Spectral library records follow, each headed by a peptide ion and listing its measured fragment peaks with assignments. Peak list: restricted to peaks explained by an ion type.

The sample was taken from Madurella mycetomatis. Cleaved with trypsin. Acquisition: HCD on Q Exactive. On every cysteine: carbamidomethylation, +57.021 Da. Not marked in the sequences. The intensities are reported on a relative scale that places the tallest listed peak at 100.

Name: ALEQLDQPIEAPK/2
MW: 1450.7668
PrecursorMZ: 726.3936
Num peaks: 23
147.113 25 y1+
157.134 100 a2+
169.098 12 int AP
183.149 31 int PI-CO
185.128 82 b2+
211.144 25 int PI
215.139 13 int LE-CO
240.098 46 int EQ-H2O
243.134 17 int LE
244.093 22 int DQ
244.165 80 y2+
258.108 35 int EQ
314.170 14 b3+
315.204 41 y3+
340.187 49 int PIE
357.175 29 int QLD
411.225 45 int PIEA
426.234 14 y4-H2O+
444.244 34 y4+
654.384 92 y6+
765.415 33 y7-NH3+
897.469 40 y8+
1010.556 28 y9+
Confidence: confident

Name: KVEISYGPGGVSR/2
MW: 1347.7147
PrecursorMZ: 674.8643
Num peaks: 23
157.096 4 int GV
158.092 7 y1-NH3+
175.119 27 y1+
200.176 8 a2+
201.124 7 int IS
210.160 7 b2-H2O+
211.144 6 b2-NH3+
228.170 11 b2+
229.118 9 int VE
245.126 6 y2-NH3+
339.203 17 b3-H2O+
357.214 17 b3+
401.215 8 y4-NH3+
555.290 9 y6-NH3+
572.313 24 y6+
612.313 21 y7-NH3+
629.336 60 y7+
792.398 52 y8+
862.405 10 y9-NH3+
879.429 100 y9+
992.518 58 y10+
1103.550 17 y11-H2O+
1121.556 94 y11+
Confidence: confident